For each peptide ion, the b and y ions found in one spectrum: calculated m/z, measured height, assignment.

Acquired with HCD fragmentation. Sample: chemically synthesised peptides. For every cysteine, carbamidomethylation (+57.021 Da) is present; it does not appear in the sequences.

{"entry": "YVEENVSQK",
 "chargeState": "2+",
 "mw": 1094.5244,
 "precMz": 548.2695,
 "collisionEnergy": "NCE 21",
 "m_z": [147.113, 263.139, 275.171, 362.203, 392.182, 417.204, 461.272, 466.738, 521.224, 575.315, 635.267, 704.357, 734.336, 833.400, 932.468],
 "intensity": [30, 579, 20, 110, 70, 40, 20, 40, 30, 70, 10, 140, 40, 999, 70],
 "annotation": ["y1+", "b2+", "y2+", "y3+", "b3+", "y7++", "y4+", "y8++", "b4+", "y5+", "b5+", "y6+", "b6+", "y7+", "y8+"]}

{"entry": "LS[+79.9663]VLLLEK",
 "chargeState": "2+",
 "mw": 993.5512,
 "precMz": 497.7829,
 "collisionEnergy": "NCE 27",
 "m_z": [147.113, 276.155, 281.090, 308.207, 380.158, 389.239, 493.242, 502.324, 606.326, 615.408, 714.476, 881.474],
 "intensity": [280, 290, 320, 50, 90, 509, 100, 689, 40, 999, 719, 779],
 "annotation": ["y1+", "y2+", "b2+", "y5++", "b3+", "y3+", "b4+", "y4+", "b5+", "y5+", "y6+", "y7+"]}

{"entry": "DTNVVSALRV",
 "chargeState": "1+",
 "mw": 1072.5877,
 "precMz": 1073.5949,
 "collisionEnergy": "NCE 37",
 "m_z": [217.082, 274.187, 331.125, 387.271, 430.193, 458.309, 529.262, 545.341, 616.294, 644.409, 687.331, 743.477, 800.415, 857.520, 956.516, 958.568],
 "intensity": [160, 80, 999, 60, 849, 80, 130, 90, 60, 70, 30, 40, 20, 40, 140, 420],
 "annotation": ["b2+", "y2+", "b3+", "y3+", "b4+", "y4+", "b5+", "y5+", "b6+", "y6+", "b7+", "y7+", "b8+", "y8+", "b9+", "y9+"]}

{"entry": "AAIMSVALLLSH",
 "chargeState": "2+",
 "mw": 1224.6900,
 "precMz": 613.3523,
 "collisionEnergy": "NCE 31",
 "m_z": [143.081, 156.077, 243.109, 256.166, 356.193, 387.206, 469.277, 582.361, 653.398, 752.466, 839.499, 970.539, 1083.623],
 "intensity": [200, 230, 440, 999, 390, 80, 260, 290, 639, 320, 979, 769, 90],
 "annotation": ["b2+", "y1+", "y2+", "b3+", "y3+", "b4+", "y4+", "y5+", "y6+", "y7+", "y8+", "y9+", "y10+"]}